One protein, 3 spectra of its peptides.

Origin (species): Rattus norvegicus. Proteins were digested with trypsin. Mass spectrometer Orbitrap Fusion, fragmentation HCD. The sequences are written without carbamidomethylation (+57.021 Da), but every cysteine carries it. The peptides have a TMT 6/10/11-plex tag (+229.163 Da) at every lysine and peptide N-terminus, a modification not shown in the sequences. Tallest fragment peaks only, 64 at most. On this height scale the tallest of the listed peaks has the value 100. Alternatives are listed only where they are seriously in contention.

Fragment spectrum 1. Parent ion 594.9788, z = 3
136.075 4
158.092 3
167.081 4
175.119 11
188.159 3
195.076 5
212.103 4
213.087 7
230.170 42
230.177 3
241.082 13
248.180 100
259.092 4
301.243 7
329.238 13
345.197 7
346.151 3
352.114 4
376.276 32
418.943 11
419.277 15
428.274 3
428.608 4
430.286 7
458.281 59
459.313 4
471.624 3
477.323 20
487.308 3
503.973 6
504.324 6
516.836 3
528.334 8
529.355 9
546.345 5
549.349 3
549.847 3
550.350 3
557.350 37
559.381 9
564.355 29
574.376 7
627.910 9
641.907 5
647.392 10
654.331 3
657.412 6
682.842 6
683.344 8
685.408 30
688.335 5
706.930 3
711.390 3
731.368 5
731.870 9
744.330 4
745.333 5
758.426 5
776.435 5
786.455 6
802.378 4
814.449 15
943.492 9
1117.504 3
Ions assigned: 376.276 -> y1 +K; 477.323 -> y2 +T; 564.355 -> y3 +S; 711.390 -> y4 +M[Oxidation]; 329.238 -> b1 +V; 458.281 -> b2 +E; 557.350 -> b3 +V; 685.408 -> b4 +Q; 814.449 -> b5 +E; 943.492 -> b6 +E; 459.313 -> y2-18; 546.345 -> y3-18; 647.392 -> y4-64; 776.435 -> y5-64; 301.243 -> a1; 430.286 -> a2; 529.355 -> a3; 657.412 -> a4; 786.455 -> a5; 241.082 -> EE-18 internal; 259.092 -> EE internal; 230.170 -> intact tag
Proposed peptides:
#1 VEVQEEEM[Oxidation]STK (very strong, 99%)

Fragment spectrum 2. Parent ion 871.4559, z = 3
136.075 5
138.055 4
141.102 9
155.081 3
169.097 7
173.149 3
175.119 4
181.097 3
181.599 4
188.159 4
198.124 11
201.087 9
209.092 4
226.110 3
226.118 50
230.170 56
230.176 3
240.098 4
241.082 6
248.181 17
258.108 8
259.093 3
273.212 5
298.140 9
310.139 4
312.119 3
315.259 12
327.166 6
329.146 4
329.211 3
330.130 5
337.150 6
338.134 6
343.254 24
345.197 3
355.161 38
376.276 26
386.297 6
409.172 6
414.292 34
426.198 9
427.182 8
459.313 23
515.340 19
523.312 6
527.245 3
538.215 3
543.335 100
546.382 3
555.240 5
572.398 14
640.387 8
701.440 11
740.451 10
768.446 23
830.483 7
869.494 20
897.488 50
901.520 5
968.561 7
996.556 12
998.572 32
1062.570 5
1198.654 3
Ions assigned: 376.276 -> y1 +K; 523.312 -> y2 +M[Oxidation]; 1062.570 -> y7; 343.254 -> b1 +L; 414.292 -> b2 +A; 543.335 -> b3 +E; 640.387 -> b4 +P; 768.446 -> b5 +Q; 897.488 -> b6 +E; 996.556 -> b7 +V; 459.313 -> y2-64; 572.398 -> y3-64; 701.440 -> y4-64; 830.483 -> y5-64; 901.520 -> y6-64; 998.572 -> y7-64; 1198.654 -> y9-64; 315.259 -> a1; 386.297 -> a2; 515.340 -> a3; 740.451 -> a5; 869.494 -> a6; 968.561 -> a7; 141.102 -> PA-28 internal; 169.097 -> PA internal; 198.124 -> PQ-28 internal; 201.087 -> AE internal; 226.118 -> PQ internal; 240.098 -> QE-18 internal; 241.082 -> EE-18 internal; 258.108 -> QE internal; 259.093 -> EE internal; 298.140 -> AEP internal; 312.119 -> EAE-18 internal; 329.146 -> QEA internal; 330.130 -> EAE internal; 337.150 -> EPQ-18 internal; 355.161 -> EPQ internal; 426.198 -> AEPQ internal; 427.182 -> EAEP internal; 555.240 -> PQEAE internal; 230.170 -> intact tag
Proposed peptides:
#1 LAEPQEVPQEAEPAEELM[Oxidation]K (very strong, 99%)

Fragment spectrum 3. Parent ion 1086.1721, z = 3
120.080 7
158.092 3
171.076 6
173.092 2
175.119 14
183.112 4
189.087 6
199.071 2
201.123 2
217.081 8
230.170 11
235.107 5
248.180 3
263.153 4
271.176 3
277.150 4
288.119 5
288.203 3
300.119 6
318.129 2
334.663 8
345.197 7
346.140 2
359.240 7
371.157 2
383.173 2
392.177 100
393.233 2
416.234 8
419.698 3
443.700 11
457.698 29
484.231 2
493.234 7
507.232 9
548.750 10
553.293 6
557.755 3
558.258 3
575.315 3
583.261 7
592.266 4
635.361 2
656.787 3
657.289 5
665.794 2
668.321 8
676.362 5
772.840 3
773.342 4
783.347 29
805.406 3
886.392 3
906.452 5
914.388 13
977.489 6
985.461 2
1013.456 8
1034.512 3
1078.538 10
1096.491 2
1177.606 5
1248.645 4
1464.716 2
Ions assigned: 175.119 -> y1 +R; 288.203 -> y2 +L; 359.240 -> y3 +A; 575.315 -> y5 +SE; 676.362 -> y6 +T; 805.406 -> y7 +E; 906.452 -> y8 +T; 977.489 -> y9 +A; 1078.538 -> y10 +T; 1177.606 -> y11 +V; 1248.645 -> y12 +A; 1464.716 -> y14 +SE; 345.197 -> b1 +D; 416.234 -> b2 +A; 553.293 -> b3 +H; 277.150 -> b3^2; 668.321 -> b4 +D; 334.663 -> b4^2; 783.347 -> b5 +D; 392.177 -> b5^2; 914.388 -> b6 +M; 457.698 -> b6^2; 1013.456 -> b7 +V; 507.232 -> b7^2; 557.755 -> b8^2 +T; 665.794 -> b10^2 +SE; 772.840 -> b12^2 +VD; 158.092 -> y1-17; 271.176 -> y2-17; 383.173 -> b5-18^2; 1096.491 -> b8-18; 548.750 -> b8-18^2; 592.266 -> b9-18^2; 656.787 -> b10-18^2; 886.392 -> a6; 985.461 -> a7; 171.076 -> TS-18 internal; 173.092 -> TA internal; 183.112 -> VT-18 internal; 189.087 -> TS internal; 199.071 -> SE-18 internal; 201.123 -> VT internal; 217.081 -> SE internal; 288.119 -> SEA internal; 300.119 -> TSE-18 internal; 318.129 -> TSE internal; 120.080 -> imm. F; 230.170 -> intact tag; 558.258 -> b8^2 isotope; 657.289 -> b10-18^2 isotope; 773.342 -> b12^2 isotope
Proposed peptides:
#1 DAHDDMVTSEVDFTSEAVTATETSEALR (very strong, 99%)

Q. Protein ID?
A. A-kinase anchor protein 12 (Akap12, Q5QD51).